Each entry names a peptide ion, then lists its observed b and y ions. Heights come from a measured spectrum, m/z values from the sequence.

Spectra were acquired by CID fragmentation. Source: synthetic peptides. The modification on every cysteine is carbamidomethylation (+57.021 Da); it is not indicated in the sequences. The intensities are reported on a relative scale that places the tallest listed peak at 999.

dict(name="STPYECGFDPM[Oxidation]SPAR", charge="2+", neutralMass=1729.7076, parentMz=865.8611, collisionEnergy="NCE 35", data=[(771.82, 999, "y13^2+"), (674.33, 247, "y6"), (1057.39, 110, "b9"), (789.36, 103, "y7"), (1153.48, 87, "y10"), (993.45, 71, "y9"), (1282.52, 41, "y11"), (942.37, 32, "b8"), (936.42, 31, "y8"), (1154.45, 27, "b10"), (343.21, 19, "y3"), (1388.51, 18, "b12"), (430.24, 17, "y4"), (1301.48, 15, "b11"), (738.28, 11, "b6"), (1542.64, 11, "y13"), (578.25, 10, "b5"), (822.35, 9, "y14^2+"), (1556.60, 7, "b14"), (1445.58, 7, "y12"), (795.30, 6, "b7"), (449.20, 4, "b4"), (577.24, 3, "y10^2+"), (577.28, 3, "y5"), (641.76, 3, "y11^2+"), (497.23, 2, "y9^2+"), (1485.57, 1, "b13"), (286.14, 1, "b3"), (395.18, 1, "y7^2+"), (246.16, 1, "y2")])

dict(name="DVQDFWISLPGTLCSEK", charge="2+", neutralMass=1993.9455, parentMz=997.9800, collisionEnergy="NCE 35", data=[(891.42, 999, "y8"), (1091.54, 362, "y10"), (904.42, 171, "b7"), (1104.54, 164, "b9"), (1204.62, 150, "y11"), (791.34, 106, "b6"), (1390.70, 69, "y12"), (1004.51, 40, "y9"), (605.26, 36, "b5"), (523.22, 32, "y4"), (794.37, 25, "y7"), (636.30, 24, "y5"), (458.19, 13, "b4"), (737.35, 13, "y6"), (1472.74, 9, "b13"), (1537.77, 8, "y13"), (1359.66, 7, "b12"), (363.19, 7, "y3"), (1652.80, 6, "y14"), (343.16, 6, "b3"), (769.39, 5, "y13^2+"), (1632.77, 5, "b14"), (940.47, 5, "y16^2+"), (1201.59, 5, "b10"), (1258.61, 3, "b11"), (1848.85, 3, "b16"), (546.27, 2, "y10^2+"), (991.45, 2, "b8"), (1719.80, 1, "b15"), (446.22, 1, "y8^2+"), (602.82, 1, "y11^2+"), (1780.86, 1, "y15")])

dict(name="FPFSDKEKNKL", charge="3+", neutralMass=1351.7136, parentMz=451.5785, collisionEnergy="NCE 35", data=[(554.80, 999, "y9^2+"), (603.33, 706, "y10^2+"), (380.24, 198, "y6^2+"), (594.26, 123, "b5"), (481.27, 102, "y8^2+"), (245.13, 83, "b2"), (611.32, 81, "b10^2+"), (547.27, 67, "b9^2+"), (437.75, 21, "y7^2+"), (502.33, 20, "y4"), (631.38, 19, "y5"), (392.20, 19, "b3"), (374.24, 17, "y3"), (316.19, 13, "y5^2+"), (260.20, 12, "y2"), (490.25, 11, "b8^2+"), (426.20, 11, "b7^2+"), (722.35, 11, "b6"), (132.10, 8, "y1"), (759.47, 7, "y6"), (479.23, 4, "b4"), (961.53, 4, "y8"), (251.67, 3, "y4^2+"), (874.50, 2, "y7"), (851.39, 2, "b7"), (979.49, 2, "b8"), (1093.53, 1, "b9"), (187.62, 1, "y3^2+"), (130.60, 1, "y2^2+")])

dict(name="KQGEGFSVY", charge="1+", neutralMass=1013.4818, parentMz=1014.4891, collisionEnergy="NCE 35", data=[(833.42, 999, "b8"), (647.31, 247, "b6"), (734.35, 144, "b7"), (886.39, 132, "y8"), (443.22, 75, "b4"), (758.34, 73, "y7"), (500.25, 23, "b5"), (701.31, 11, "y6"), (572.27, 11, "y5"), (515.25, 10, "y4"), (368.18, 8, "y3"), (314.18, 3, "b3")])

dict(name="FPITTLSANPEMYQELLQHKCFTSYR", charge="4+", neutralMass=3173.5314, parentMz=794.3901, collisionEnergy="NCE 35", data=[(744.02, 999, "y17^3+"), (1115.52, 769, "y17^2+"), (1002.48, 683, "y15^2+"), (936.96, 540, "y14^2+"), (939.78, 407, "y23^3+"), (834.72, 378, "y20^3+"), (834.74, 378, "b21^3+"), (906.10, 309, "y22^3+"), (855.43, 287, "y13^2+"), (872.42, 268, "y21^3+"), (945.50, 241, "b9"), (1172.55, 230, "y18^2+"), (1251.58, 222, "y20^2+"), (1251.61, 222, "b21^2+"), (977.48, 212, "y24^3+"), (726.87, 187, "y11^2+"), (673.33, 136, "y5"), (673.39, 136, "b6"), (1067.00, 125, "y16^2+"), (946.46, 122, "b24^3+"), (1171.60, 118, "b20^2+"), (1171.60, 118, "b11"), (670.33, 112, "y10^2+"), (668.65, 107, "y15^3+"), (1208.06, 99, "y19^2+"), (833.36, 84, "y6"), (549.76, 81, "y8^2+"), (782.03, 81, "y18^3+"), (831.46, 77, "b8"), (624.97, 76, "y14^3+"), (613.79, 63, "y9^2+"), (1302.64, 52, "b12"), (1308.12, 52, "y21^2+"), (1107.55, 52, "b19^2+"), (459.26, 51, "b4"), (358.21, 46, "b3"), (1098.51, 46, "y8"), (760.42, 42, "b7"), (961.46, 38, "y7"), (526.26, 37, "y4"), (481.23, 35, "y7^2+"), (711.67, 31, "y16^3+"), (1358.65, 30, "y22^2+"), (560.31, 29, "b5"), (570.62, 27, "y13^3+"), (245.13, 24, "b2"), (1009.83, 24, "y25^3+"), (805.71, 24, "y19^3+"), (917.45, 23, "b23^3+"), (425.21, 19, "y3"), (484.92, 16, "y11^3+"), (1465.70, 12, "b13"), (1465.71, 12, "y24^2+"), (1226.57, 10, "y9"), (417.18, 9, "y6^2+"), (447.22, 6, "y10^3+"), (1042.56, 6, "b10"), (1409.17, 5, "y23^2+"), (527.93, 4, "y12^3+"), (337.17, 4, "y5^2+"), (1835.89, 4, "b16"), (1339.66, 4, "y10"), (338.18, 4, "y2"), (409.53, 3, "y9^3+"), (1593.76, 3, "b14"), (1722.80, 2, "b15"), (1375.67, 1, "b23^2+"), (321.16, 1, "y7^3+")])

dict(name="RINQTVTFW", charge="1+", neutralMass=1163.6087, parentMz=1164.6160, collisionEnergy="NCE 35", data=[(960.53, 999, "b8"), (813.46, 314, "b7"), (552.28, 223, "y4"), (712.41, 161, "b6"), (384.24, 160, "b3"), (512.29, 144, "b4"), (613.34, 112, "b5"), (453.21, 48, "y3"), (653.33, 17, "y5"), (895.43, 10, "y7"), (1008.51, 7, "y8"), (352.17, 5, "y2"), (781.39, 4, "y6")])

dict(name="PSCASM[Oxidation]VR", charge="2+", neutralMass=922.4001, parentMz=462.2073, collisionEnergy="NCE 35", data=[(739.32, 999, "y6"), (579.29, 601, "y5"), (826.35, 570, "y7"), (508.25, 458, "y4"), (370.16, 327, "y6^2+"), (413.68, 315, "y7^2+"), (416.16, 278, "b4"), (185.09, 249, "b2"), (421.22, 175, "y3"), (749.30, 147, "b7"), (345.12, 138, "b3"), (175.12, 102, "y1"), (274.19, 95, "y2"), (650.23, 38, "b6"), (503.19, 34, "b5")])

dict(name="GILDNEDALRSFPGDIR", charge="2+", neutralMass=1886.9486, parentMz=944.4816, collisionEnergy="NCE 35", data=[(1600.76, 999, "b15"), (745.37, 768, "y13^2+"), (288.20, 354, "y2"), (566.32, 230, "y10^2+"), (1131.63, 128, "y10"), (791.40, 110, "y7"), (1331.66, 108, "b12"), (557.30, 90, "y5"), (859.43, 87, "y15^2+"), (1713.84, 77, "b16"), (800.88, 71, "b15^2+"), (704.37, 67, "y6"), (1097.56, 62, "b10"), (757.34, 59, "b7"), (1184.59, 54, "b11"), (623.83, 53, "y11^2+"), (688.35, 40, "y12^2+"), (828.37, 38, "b8"), (743.37, 34, "b14^2+"), (474.26, 32, "y8^2+"), (714.86, 32, "b13^2+"), (802.89, 31, "y14^2+"), (1485.73, 29, "b14"), (857.43, 29, "b16^2+"), (403.23, 29, "y3"), (1246.65, 28, "y11"), (513.27, 25, "b5"), (592.80, 25, "b11^2+"), (642.31, 23, "b6"), (666.33, 18, "b12^2+"), (1060.59, 11, "y9"), (399.22, 11, "b4"), (460.25, 10, "y4"), (1375.70, 10, "y12"), (1428.71, 7, "b13"), (549.28, 6, "b10^2+"), (1489.74, 6, "y13"), (284.20, 5, "b3")])

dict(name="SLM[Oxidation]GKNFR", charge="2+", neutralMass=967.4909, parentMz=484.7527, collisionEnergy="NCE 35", data=[(384.69, 999, "y6^2+"), (621.35, 481, "y5"), (768.38, 240, "y6"), (436.23, 181, "y3"), (441.24, 118, "y7^2+"), (201.12, 101, "b2"), (564.33, 80, "y4"), (794.39, 59, "b7"), (175.12, 58, "y1"), (322.19, 50, "y2"), (348.16, 34, "b3"), (397.70, 25, "b7^2+"), (405.18, 21, "b4"), (533.28, 20, "b5"), (311.18, 20, "y5^2+"), (647.32, 20, "b6"), (324.16, 10, "b6^2+"), (881.47, 4, "y7"), (267.14, 3, "b5^2+")])

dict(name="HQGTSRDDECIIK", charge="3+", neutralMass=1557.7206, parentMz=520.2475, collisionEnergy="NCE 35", data=[(647.31, 999, "y11^2+"), (711.34, 899, "y12^2+"), (511.23, 703, "b5"), (650.27, 577, "b11^2+"), (593.73, 480, "b10^2+"), (706.81, 266, "b12^2+"), (449.19, 169, "b8^2+"), (513.72, 133, "b9^2+"), (662.35, 132, "y5"), (266.12, 115, "b2"), (260.20, 57, "y2"), (892.41, 53, "y7"), (391.68, 49, "b7^2+"), (533.31, 45, "y4"), (568.27, 44, "y9^2+"), (618.80, 36, "y10^2+"), (777.38, 33, "y6"), (446.71, 26, "y7^2+"), (334.17, 24, "b6^2+"), (424.19, 23, "b4"), (667.33, 18, "b6"), (782.35, 17, "b7"), (897.38, 16, "b8"), (373.28, 15, "y3"), (389.19, 13, "y6^2+"), (267.16, 13, "y4^2+"), (147.11, 12, "y1"), (323.15, 10, "b3"), (1299.54, 8, "b11"), (187.14, 5, "y3^2+"), (1186.45, 5, "b10"), (256.12, 3, "b5^2+"), (1026.42, 3, "b9"), (162.08, 2, "b3^2+"), (1048.51, 2, "y8"), (1293.61, 1, "y11"), (1135.54, 1, "y9")])